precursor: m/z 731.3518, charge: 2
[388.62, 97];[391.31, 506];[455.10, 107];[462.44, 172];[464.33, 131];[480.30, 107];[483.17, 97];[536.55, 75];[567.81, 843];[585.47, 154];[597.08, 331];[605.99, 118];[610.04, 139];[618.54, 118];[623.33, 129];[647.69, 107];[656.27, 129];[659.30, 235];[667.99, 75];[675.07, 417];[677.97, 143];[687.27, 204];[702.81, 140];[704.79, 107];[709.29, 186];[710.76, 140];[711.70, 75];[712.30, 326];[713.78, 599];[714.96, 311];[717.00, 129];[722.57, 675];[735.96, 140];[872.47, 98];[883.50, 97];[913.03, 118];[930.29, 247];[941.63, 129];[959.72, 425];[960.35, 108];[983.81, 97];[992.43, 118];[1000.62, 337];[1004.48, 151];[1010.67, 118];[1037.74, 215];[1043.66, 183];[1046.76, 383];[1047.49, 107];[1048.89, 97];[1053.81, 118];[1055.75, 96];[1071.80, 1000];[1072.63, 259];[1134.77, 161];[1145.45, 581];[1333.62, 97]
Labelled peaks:
- y3, 391.31
- y4, 462.44
- y9 2+, 480.30
- b12 2+, 536.55
- prec-H2O 2+, 722.57
- y8, 872.47
- y9-H2O, 941.63
- y9, 959.72
- b11, 1000.62
- y10, 1046.76
- b12, 1071.80
- b12 M+1, 1072.63
- y11, 1145.45
Plausible peptides:
1. GSTAVSSSDHAAPFK, 0.99
Modifications: none
Elemental formula: C62H96N18O23
Precursor mass error: -0.4 ppm
Cleavages seen: 6 of 14
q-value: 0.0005
From protein: Pleckstrin homology domain-containing family G member 4B (PLEKHG4B, Q96PX9)
Species: Homo sapiens
Neutral mass: 1460.689 Da

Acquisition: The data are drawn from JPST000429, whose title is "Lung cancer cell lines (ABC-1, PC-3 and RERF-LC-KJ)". Sample source (organism): Homo sapiens. Sample conditions: strain: PC-3; material: cells; health: lung adenocarcinoma. Digestion protease: trypsin. Recorded with CID fragmentation (instrument: LTQ Orbitrap). MS2 resolution: low (0.5 m/z tolerance).